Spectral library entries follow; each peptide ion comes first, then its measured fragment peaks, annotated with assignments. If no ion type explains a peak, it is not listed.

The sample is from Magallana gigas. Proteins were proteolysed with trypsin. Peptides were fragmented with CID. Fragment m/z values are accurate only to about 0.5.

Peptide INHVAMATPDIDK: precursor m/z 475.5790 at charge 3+
294.26; 27 <y5++>
344.83; 12 <y6++>
365.29; 9 <b3>
375.26; 8 <y3>
410.82; 53 <b8-H2O++>
419.83; 39 <b8++>
445.65; 17 <y8++>
516.89; 16 <b10-H2O++>
587.44; 100 <y5>
590.42; 62 <y11-H2O++>
630.90; 25 <b12-H2O++>
666.47; 15 <b6>
688.34; 42 <y6>
737.36; 6 <b7>
Probability correct: 99%

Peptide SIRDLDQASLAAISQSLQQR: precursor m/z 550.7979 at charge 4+
303.27; 38 <y2>
350.71; 9 <b6++>
431.28; 100 <y3>
432.34; 17 <y3 M+1>
450.39; 55 <b8++>
493.79; 29 <b9++>
544.48; 58 <y4>
608.14; 27 <y11++>
621.57; 97 <b12++>
631.43; 74 <y5>
632.49; 19 <y5 M+1>
687.04; 19 <y13++>
700.40; 13 <b6>
712.52; 69 <b14-H2O++>
721.69; 36 <b14++>
759.49; 24 <y6>
760.47; 9 <y6 M+1>
785.47; 12 <b15++>
846.54; 17 <y7>
Probability correct: 99%

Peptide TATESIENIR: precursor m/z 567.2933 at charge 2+
288.34; 2 <y2>
402.41; 6 <y3>
403.28; 2 <b4>
472.36; 16 <b5-H2O or y8-H2O++>
481.39; 20 <y8++>
531.38; 14 <y4>
532.38; 2 <y4 M+1>
558.29; 100 <precursor-H2O++>
603.36; 3 <b6>
644.44; 7 <y5>
645.58; 1 <y5 M+1>
731.48; 15 <y6>
732.46; 3 <b7>
860.50; 6 <y7>
959.48; 2 <b9>
961.62; 10 <y8>
962.59; 1 <y8 M+1>
Probability correct: 99%

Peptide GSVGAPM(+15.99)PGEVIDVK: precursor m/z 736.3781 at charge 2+
246.22; 3 <y2>
354.22; 11 <b5-H2O>
361.30; 3 <y3>
372.20; 9 <b5>
474.37; 3 <y4>
550.93; 48 <y10++>
573.43; 5 <y5>
586.45; 6 <y11++>
598.26; 6 <b7-H2O>
614.91; 14 <y12++>
616.32; 8 <b7>
664.45; 10 <y13++>
856.52; 27 <y8>
857.58; 2 <y8 M+1>
899.38; 4 <b10>
998.41; 4 <b11>
1082.42; 2 <y10-H2O>
1100.54; 100 <y10>
1101.61; 8 <y10 M+1>
1111.48; 6 <b12>
1171.66; 2 <y11>
1226.48; 10 <b13>
1227.52; 2 <b13 M+1>
1228.66; 4 <y12>
1325.48; 7 <b14>
1326.62; 1 <b14 M+1>
Probability correct: 99%

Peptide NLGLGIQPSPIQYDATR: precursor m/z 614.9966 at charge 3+
228.13; 3 <b2>
285.15; 4 <b3>
482.53; 20 <y8++>
551.37; 12 <b6-NH3>
552.24; 4 <b6-NH3 M+1>
568.29; 39 <b6>
569.34; 11 <b6 M+1>
574.56; 54 <y10++>
629.38; 9 <y11-H2O++>
638.56; 100 <y11++>
696.33; 21 <b7>
697.37; 4 <b7 M+1>
723.76; 23 <y13++>
779.84; 3 <y14++>
808.67; 19 <y15++>
880.36; 8 <b9>
881.31; 3 <b9 M+1>
963.49; 11 <y8>
964.44; 6 <y8 M+1>
1147.58; 5 <y10>
Probability correct: 99%